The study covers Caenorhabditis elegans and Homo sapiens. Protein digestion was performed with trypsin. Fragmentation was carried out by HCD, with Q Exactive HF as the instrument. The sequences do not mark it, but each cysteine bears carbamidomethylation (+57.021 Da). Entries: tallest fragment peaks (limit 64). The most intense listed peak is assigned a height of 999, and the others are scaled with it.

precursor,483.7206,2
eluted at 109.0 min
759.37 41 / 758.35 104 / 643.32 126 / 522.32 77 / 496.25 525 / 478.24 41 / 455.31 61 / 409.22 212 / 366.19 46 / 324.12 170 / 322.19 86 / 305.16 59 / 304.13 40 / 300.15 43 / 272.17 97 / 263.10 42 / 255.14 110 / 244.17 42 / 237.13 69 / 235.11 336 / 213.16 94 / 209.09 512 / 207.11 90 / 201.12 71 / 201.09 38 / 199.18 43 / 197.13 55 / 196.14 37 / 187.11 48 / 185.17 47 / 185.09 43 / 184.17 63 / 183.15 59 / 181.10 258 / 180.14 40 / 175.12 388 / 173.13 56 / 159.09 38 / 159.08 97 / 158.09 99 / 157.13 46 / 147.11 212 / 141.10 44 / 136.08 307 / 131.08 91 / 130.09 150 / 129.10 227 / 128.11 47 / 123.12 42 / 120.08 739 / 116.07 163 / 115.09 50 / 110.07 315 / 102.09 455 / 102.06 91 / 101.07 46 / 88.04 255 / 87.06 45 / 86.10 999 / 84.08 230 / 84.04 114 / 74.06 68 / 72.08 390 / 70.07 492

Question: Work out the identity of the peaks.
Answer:
mz,ion
120.08,immonium F
496.25,y4
209.09,b2
70.07,immonium P
175.12,y1
181.10,a2
88.04,immonium D
409.22,y3
324.12,b3
643.32,y5
84.04,a1
758.35,y6
158.09,y1-NH3
322.19,y2
305.16,y2-NH3
101.07,immonium Q
478.24,y4-H2O

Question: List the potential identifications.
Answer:
1. [-17.0265]-QPDFSSFR | 0.99

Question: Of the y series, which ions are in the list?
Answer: y1, y2, y3, y4, y5 and y6.

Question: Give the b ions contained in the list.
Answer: b2 and b3.

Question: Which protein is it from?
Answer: C-type lectin domain-containing protein (clec-196, Q9XVT9, Caenorhabditis elegans), residues 44 to 51.

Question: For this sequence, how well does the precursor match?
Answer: m/z (calc) = 483.7194; error = +2.4 ppm.